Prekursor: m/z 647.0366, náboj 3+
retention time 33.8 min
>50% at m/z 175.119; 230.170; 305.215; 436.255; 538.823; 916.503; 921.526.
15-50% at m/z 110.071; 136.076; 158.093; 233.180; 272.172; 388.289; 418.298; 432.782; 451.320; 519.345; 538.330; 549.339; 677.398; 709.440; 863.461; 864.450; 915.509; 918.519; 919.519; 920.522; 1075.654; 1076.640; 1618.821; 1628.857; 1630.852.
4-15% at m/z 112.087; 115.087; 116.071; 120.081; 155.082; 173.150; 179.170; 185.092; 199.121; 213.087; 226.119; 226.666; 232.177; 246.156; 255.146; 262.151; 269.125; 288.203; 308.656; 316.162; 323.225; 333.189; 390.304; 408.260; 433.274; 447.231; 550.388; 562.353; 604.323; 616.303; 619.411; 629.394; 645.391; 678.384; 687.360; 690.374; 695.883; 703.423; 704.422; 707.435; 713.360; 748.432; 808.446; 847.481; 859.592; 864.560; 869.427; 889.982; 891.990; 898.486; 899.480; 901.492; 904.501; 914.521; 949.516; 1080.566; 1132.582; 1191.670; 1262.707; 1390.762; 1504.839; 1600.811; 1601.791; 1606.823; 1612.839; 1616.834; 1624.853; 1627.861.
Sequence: (+304.21)-MLQADPN(+0.98)K(+304.21)VSAR [almost certain]
Intensity explained: 35%; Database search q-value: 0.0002; Protein's organism: Homo sapiens
Annotated peaks: 112.087 [imm. R-17], 158.093 [y1-17], 175.119 [y1], 246.156 [y2], 305.215 [intact tag], 316.162 [y3-17], 333.189 [y3], 408.260 [a1], 432.782 [y5^2], 436.255 [b1], 538.823 [y7^2], 549.339 [b2], 619.411 [int K(+304.21)VS], 645.391 [int PN(+0.98)K(+304.21)], 677.398 [b3], 695.883 [y10^2], 748.432 [b4], 847.481 [b10^2], 863.461 [b5], 864.560 [y5], 1076.640 [y7], 1191.670 [y8], 1262.707 [y9], 1390.762 [y10]

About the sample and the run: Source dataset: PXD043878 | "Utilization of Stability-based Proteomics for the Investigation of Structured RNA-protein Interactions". The sample was sourced from Homo sapiens. Sample details: strain: LNCaP; material: nuclear lysate. Proteolysis was carried out with trypsin. For these measurements the instrument was Orbitrap Exploris 480 and fragmentation was done by HCD.